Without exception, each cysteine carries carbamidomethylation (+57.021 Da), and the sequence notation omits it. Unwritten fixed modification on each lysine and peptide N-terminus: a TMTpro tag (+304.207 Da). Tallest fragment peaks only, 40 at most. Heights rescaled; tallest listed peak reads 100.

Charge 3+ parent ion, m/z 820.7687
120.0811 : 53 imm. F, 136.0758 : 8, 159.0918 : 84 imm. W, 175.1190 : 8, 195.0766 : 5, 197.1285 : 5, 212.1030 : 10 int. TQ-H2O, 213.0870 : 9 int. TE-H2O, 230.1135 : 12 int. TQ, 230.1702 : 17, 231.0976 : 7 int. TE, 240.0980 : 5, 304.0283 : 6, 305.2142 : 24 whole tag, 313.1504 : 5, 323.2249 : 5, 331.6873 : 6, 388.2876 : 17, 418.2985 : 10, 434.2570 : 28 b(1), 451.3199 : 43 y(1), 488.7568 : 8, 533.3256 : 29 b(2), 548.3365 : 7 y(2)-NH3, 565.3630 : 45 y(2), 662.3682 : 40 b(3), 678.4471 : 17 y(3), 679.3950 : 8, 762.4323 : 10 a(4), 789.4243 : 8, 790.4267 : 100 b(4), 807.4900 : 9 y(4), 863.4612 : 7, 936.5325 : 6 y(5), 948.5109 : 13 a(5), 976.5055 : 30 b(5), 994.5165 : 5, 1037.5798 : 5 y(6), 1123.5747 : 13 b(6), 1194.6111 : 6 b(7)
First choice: EVEQWFATQTEELNK
Certainty: near certain
Mods: only the fixed ones
Chemical formula: C98[13C]14H172N22[15N]4O35
Theoretical neutral mass: 2459.2829 Da
Error: +0.5 ppm
Measured neutral mass: 2459.284 Da

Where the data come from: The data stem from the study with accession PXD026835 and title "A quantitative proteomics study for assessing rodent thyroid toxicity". Sample species: Rattus norvegicus. The sample: strain: Wistar (RjHan:WI), male; material: liver; fraction: 2. The sample was digested using trypsin. Setup: Q Exactive HF, HCD.